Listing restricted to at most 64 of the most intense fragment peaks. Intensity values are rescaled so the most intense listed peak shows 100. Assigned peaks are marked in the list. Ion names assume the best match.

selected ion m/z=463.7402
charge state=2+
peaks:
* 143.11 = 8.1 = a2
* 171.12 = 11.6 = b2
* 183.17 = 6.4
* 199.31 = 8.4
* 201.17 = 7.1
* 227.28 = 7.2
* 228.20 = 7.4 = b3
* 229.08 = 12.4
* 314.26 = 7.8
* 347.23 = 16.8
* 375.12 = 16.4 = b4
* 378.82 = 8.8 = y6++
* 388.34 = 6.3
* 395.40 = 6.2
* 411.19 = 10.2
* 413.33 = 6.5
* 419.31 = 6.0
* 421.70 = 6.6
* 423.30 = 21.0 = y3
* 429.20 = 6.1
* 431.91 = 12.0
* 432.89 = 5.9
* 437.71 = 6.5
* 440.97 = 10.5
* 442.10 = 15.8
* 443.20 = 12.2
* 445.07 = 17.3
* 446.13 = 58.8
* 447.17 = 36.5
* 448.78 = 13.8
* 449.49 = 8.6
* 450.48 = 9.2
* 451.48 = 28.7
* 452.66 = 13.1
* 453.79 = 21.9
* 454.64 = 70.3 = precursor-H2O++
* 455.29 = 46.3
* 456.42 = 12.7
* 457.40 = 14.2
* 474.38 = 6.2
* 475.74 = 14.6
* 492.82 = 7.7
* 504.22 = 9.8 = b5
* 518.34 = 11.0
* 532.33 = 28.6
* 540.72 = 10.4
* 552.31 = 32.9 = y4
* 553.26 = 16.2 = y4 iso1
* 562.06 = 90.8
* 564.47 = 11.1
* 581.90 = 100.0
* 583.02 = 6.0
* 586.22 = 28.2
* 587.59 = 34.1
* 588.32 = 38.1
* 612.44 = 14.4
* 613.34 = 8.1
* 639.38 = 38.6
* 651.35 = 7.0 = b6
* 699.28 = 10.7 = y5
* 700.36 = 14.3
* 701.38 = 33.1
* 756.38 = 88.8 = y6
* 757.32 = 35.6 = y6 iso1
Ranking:
  GLGFEFTR - 0.98
Modified residues: none
Elemental formula: C43H63N11O12
Cleavages seen: 5 of 7
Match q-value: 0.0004
Protein match: Uncharacterized protein (KP509_09G050000, A0A8T2U6C2)
Residues the ladder does not order: G1-L2, T7-R8

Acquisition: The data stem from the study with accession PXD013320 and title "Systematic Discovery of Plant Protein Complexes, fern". The sample derives from Ceratopteris richardii. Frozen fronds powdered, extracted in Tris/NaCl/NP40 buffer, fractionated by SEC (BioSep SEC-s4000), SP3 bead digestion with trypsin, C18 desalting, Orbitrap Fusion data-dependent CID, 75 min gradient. Sample details: run type: fraction series; material: frond extract; extract: native extract, size exclusion chromatography. Enzyme: trypsin. Instrument for these spectra: Orbitrap Fusion. Expect fragment mass errors of up to 0.5 m/z.